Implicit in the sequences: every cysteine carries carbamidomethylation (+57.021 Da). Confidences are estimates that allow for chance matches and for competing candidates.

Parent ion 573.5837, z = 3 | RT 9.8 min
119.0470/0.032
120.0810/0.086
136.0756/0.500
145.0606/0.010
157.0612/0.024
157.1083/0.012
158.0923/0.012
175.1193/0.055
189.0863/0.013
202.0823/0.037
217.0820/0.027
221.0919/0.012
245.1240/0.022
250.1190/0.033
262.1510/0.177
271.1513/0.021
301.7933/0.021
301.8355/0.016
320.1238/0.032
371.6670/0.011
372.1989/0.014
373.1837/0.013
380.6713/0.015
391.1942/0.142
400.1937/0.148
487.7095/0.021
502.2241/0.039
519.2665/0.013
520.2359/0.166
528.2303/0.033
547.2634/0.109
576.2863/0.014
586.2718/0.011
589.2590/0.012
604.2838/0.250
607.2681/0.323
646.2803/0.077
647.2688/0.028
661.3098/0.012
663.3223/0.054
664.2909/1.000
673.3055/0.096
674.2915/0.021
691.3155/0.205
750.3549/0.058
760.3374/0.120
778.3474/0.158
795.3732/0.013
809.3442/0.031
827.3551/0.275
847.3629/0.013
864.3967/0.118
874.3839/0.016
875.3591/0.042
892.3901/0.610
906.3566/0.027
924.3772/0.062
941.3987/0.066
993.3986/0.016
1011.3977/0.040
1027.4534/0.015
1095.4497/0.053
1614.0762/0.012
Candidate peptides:
#1 RNEFGSSNYGSEESR | 99%
PTMs: none
Molecular formula: C69H103N23O29
Calculated monoisotopic mass: 1717.7292 Da
Precursor mass error: +0.0 ppm
Bond coverage: 13 of 14
Organism: Sordaria macrospora
Measured neutral mass: 1717.729 Da
Residues whose order the peaks leave open: R1-N2
Ions assigned: 120.08 = imm F, 136.08 = imm Y, 145.06 = internal GS, 157.11 = y1-H2O, 158.09 = y1-NH3, 175.12 = y1, 189.09 = internal SE-CO, 202.08 = internal SN, 217.08 = internal SE, 221.09 = internal YG, 245.12 = y2-NH3, 262.15 = y2, 271.15 = b2, 372.20 = a3, 373.18 = y3-H2O, 380.67 = b7-H2O^2, 391.19 = y3, 400.19 = b3, 502.22 = y4-H2O, 519.27 = a4, 520.24 = y4, 528.23 = b9^2, 547.26 = b4, 576.29 = a5, 586.27 = b5-H2O, 589.26 = y5-H2O, 604.28 = b5, 607.27 = y5, 646.28 = y6-H2O, 647.27 = y6-NH3, 663.32 = a6, 664.29 = y6, 673.31 = b6-H2O, 674.29 = b6-NH3, 691.32 = b6, 750.35 = a7, 760.34 = b7-H2O, 778.35 = b7, 809.34 = y7-H2O, 827.36 = y7, 864.40 = a8, 874.38 = b8-H2O, 875.36 = b8-NH3, 892.39 = b8, 924.38 = y8-NH3, 941.40 = y8, 1011.40 = y9-NH3, 1095.45 = b10-NH3

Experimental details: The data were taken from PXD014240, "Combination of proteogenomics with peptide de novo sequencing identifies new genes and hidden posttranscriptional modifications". The sample under study is from Sordaria macrospora. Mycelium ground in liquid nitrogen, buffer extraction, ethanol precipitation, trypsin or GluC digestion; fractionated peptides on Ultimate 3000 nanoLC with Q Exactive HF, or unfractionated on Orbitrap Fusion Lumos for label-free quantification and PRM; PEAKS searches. Conditions of this sample: strain: R19027 (wild type); genotype: wild type; genome: PRJNA391581; material: mycelium; time: 7 days; medium: BMM liquid medium; method: trypsin digestion, pH 8. enzyme=trypsin.